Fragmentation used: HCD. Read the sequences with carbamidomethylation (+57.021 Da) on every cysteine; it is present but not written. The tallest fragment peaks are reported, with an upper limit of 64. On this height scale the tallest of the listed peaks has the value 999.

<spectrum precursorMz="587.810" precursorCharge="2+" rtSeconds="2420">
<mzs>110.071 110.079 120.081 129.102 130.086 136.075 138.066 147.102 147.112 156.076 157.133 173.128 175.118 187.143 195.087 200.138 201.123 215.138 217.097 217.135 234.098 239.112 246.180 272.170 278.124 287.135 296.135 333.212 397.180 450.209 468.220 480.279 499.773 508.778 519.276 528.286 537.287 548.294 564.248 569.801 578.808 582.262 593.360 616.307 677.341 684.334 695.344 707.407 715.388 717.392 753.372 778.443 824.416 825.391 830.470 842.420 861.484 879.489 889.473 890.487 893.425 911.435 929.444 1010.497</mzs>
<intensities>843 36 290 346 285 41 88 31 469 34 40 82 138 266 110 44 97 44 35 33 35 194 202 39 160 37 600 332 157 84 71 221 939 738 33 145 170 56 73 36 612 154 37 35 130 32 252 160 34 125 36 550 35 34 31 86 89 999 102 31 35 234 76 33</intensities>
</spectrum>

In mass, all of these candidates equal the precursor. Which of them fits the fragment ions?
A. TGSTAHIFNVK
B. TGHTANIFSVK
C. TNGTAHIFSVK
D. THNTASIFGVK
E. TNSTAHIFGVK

The answer is B.

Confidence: 0.90
Ions assigned: y1 +K at 147.112, y2 +V at 246.180, y3 +S at 333.212, y4 +F at 480.279, y5 +I at 593.360, y6 +N at 707.407, y7 +A at 778.443, y8 +T at 879.489, y9²⁺ +H at 508.778, y10²⁺ +G at 537.287, b3 +TGH at 296.135, b4 +T at 397.180, b5 +A at 468.220, b6 +N at 582.262, b7 +I at 695.344, b8 +F at 842.420, b9 +S at 929.444, y1-H2O at 129.102, y1-NH3 at 130.086, y8-H2O at 861.484, y9-H2O²⁺ at 499.773, y10-H2O²⁺ at 528.286, b3-H2O at 278.124, b5-H2O at 450.209, b6-H2O at 564.248, b7-H2O at 677.341, b8-NH3 at 825.391, b9-H2O at 911.435, b10-H2O at 1010.497, parent-H2O²⁺ at 578.808, internal-GH at 195.087, internal-HT at 239.112, internal-TAN at 287.135, imm(H) at 110.071, imm(F) at 120.081